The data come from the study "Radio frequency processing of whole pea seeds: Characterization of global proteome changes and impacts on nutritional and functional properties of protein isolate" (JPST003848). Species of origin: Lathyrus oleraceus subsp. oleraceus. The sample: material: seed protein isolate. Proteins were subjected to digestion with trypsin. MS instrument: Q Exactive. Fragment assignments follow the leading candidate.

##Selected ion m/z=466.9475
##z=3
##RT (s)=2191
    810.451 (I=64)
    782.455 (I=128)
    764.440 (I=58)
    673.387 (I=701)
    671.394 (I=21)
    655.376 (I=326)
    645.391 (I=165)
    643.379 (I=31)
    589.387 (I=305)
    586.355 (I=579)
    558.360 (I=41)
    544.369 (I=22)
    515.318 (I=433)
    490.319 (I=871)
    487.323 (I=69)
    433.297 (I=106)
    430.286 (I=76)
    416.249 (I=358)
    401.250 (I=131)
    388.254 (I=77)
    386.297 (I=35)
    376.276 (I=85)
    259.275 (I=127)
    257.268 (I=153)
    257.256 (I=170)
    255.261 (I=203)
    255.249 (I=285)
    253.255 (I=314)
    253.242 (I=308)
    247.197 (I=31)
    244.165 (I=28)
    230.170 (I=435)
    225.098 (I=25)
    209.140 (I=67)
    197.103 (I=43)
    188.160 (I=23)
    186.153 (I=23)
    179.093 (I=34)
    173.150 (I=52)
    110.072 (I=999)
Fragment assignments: y1 = 376.276, y2 = 433.297, y3 = 490.319, y4 = 589.387, b1 = 416.249, b2 = 515.318, b3 = 586.355, b4 = 673.387, b5 = 810.451, b4-H2O = 655.376, a1 = 388.254, a2 = 487.323, a3 = 558.360, a4 = 645.391, a5 = 782.455, int. SH-CO = 197.103, int. SH = 225.098, H immonium = 110.072, cleaved tag = 230.170
Matches:
1) [+229.1629]-WVASHVGGK[+229.1629] [firm]
Mods: a TMT 6/10/11-plex tag on the N-terminus and a TMT 6/10/11-plex tag on K9
Formula: C59[13C]8H105N15[15N]2O15
Theoretical neutral mass: 1397.8185 Da
Mass error: +1.5 ppm
Intensity explained: 73%
Cleavages seen: 8 of 8